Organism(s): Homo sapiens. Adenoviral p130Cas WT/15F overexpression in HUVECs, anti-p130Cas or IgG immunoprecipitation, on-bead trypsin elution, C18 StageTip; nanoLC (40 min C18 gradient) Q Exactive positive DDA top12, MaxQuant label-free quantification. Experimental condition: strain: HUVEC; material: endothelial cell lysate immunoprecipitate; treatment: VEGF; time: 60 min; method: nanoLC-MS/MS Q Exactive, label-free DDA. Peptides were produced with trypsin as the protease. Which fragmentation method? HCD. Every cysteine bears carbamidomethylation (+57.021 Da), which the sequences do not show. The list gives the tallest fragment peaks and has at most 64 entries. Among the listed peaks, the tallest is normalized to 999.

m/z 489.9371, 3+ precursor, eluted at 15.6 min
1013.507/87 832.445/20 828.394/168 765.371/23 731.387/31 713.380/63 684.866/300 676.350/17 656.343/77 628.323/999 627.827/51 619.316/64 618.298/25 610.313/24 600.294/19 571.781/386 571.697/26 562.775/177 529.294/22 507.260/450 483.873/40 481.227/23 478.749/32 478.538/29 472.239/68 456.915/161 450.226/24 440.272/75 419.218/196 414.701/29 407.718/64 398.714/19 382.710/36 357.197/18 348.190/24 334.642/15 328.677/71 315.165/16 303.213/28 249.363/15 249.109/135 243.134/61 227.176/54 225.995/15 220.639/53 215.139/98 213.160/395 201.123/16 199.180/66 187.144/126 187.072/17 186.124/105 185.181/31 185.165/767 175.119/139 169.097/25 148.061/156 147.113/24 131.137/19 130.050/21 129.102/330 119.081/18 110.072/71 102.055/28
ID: VLLQ[+0.9840]GKGDSEHKR (very high, 99%)
Share of listed intensity explained: 77%
Protein: Myosin-9 (MYH9, P35579)
Residues: 1235-1247
Species: Homo sapiens
Residues the ladder does not order: G7-D8, S9-E10
Identified fragments:
y1	175.119
y2	303.213
y3	440.272
y3++	220.639
y5	656.343
y5++	328.677
y7	828.394
y7++	414.701
y8++	478.749
y9	1013.507
y9++	507.260
y10++	571.781
y11++	628.323
y11+++	419.218
y12++	684.866
y12+++	456.915
b2	213.160
y10-H2O++	562.775
y11-H2O++	619.316
y12-NH3++	676.350
a2	185.165
internal GK	186.124
internal Q[+0.9840]G	187.072
internal LL-CO	199.180
internal LQ[+0.9840]-CO	215.139
internal LL	227.176
internal LQ[+0.9840]	243.134
internal Q[+0.9840]GK	315.165
imm E	102.055
imm H	110.072